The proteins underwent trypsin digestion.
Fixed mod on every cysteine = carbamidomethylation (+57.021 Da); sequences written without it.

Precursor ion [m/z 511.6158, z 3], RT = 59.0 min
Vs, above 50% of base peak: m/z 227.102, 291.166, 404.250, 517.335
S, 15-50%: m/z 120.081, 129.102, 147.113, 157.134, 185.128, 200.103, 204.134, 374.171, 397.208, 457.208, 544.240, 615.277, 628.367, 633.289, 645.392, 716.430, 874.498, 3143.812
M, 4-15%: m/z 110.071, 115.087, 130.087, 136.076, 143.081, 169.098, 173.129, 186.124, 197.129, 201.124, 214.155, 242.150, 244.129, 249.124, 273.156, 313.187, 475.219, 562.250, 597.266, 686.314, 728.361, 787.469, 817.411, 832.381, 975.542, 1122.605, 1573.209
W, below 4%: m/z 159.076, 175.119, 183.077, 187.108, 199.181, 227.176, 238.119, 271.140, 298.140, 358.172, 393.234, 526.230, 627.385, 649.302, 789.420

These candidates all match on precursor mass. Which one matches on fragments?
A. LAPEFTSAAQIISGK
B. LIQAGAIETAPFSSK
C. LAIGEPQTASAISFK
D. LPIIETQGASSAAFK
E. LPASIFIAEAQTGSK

(A)
Matched b and y ions: 13 for A, 2 for B, 2 for C, 1 for D and 2 for E.

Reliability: 0.99
Peak identities: y(1) at 147.113, y(2) at 204.134, y(3) at 291.166, y(4) at 404.250, y(5) at 517.335, y(6) at 645.392, y(7) at 716.430, y(8) at 787.469, y(9) at 874.498, y(10) at 975.542, y(11) at 1122.605, b(2) at 185.128, b(8) at 817.411, y(1)-H2O at 129.102, y(1)-NH3 at 130.087, y(2)-H2O at 186.124, y(2)-NH3 at 187.108, y(3)-H2O at 273.156, y(6)-H2O at 627.385, y(6)-NH3 at 628.367, b(7)-H2O at 728.361, a(2) at 157.134, int. AA-CO at 115.087, int. AA at 143.081, int. SA at 159.076, int. AP at 169.098, int. IS-CO at 173.129, int. II-CO at 199.181, int. AQ at 200.103, int. IS at 201.124, int. QI-CO at 214.155, int. PE at 227.102, int. II at 227.176, int. QI at 242.150, int. FT at 249.124, int. AAQ at 271.140, int. APE at 298.140, int. AQI at 313.187, int. SAAQ at 358.172, int. PEF at 374.171, int. PEFT at 475.219, int. PEFTS at 562.250, int. PEFTSA at 633.289, imm. F at 120.081